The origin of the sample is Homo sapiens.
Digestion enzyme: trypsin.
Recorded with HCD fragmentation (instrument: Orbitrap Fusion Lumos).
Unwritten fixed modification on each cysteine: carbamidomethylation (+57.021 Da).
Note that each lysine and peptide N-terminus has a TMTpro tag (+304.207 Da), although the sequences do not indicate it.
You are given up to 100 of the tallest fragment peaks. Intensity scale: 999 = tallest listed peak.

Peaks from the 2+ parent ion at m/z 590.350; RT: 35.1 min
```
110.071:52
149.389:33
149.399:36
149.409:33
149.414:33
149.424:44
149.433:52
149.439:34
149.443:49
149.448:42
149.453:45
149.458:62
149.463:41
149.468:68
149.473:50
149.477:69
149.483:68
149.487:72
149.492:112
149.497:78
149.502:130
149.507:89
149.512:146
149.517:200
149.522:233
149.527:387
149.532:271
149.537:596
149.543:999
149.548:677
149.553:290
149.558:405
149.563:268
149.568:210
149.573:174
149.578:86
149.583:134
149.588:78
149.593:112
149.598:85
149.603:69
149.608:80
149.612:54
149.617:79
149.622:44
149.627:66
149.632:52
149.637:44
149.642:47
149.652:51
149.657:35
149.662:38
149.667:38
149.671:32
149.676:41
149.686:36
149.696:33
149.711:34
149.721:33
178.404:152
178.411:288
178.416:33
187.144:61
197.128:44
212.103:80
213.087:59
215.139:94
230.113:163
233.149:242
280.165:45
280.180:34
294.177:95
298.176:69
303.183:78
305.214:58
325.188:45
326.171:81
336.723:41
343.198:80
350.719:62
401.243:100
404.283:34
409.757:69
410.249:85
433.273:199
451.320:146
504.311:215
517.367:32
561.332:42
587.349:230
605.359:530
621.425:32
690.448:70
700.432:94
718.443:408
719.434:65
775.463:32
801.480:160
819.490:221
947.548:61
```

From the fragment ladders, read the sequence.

Precursor (2+) at m/z 590.350: neutral mass 1178.685 Da.

b series, reading in from the N-terminus, initial value a proton (1.007):
b1 433.273: +432.266 = Q with the terminal +304.21
b2 504.311: +71.038 = A
b3 605.359: +101.048 = T
b4 718.443: +113.084 = L/I
b5 819.490: +101.047 = T
b6 947.548: +128.058 = Q
Gap between the last b ion and the whole peptide (MH+, less water): 214.13 = possibly L/I + T (order not shown)

Putting the steps together: QATLTQ(214.13 Da). This is not a full sequence. L = Leu or Ile.

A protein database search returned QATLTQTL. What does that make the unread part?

Gap 214.13 -> TL (214.132)
Total: 1178.683 Da calculated, 1178.685 Da from the precursor.

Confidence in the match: near certain
Peak assignments: b3 (605.359), b4 (718.443), y2 (233.149), b3-H2O (587.349), b5 (819.490), b2 (504.311), b1 (433.273), b5-H2O (801.480), y2-H2O (215.139), b4-H2O (700.432), y3-H2O (343.198), a4 (690.448), b6 (947.548), tag ion (305.214)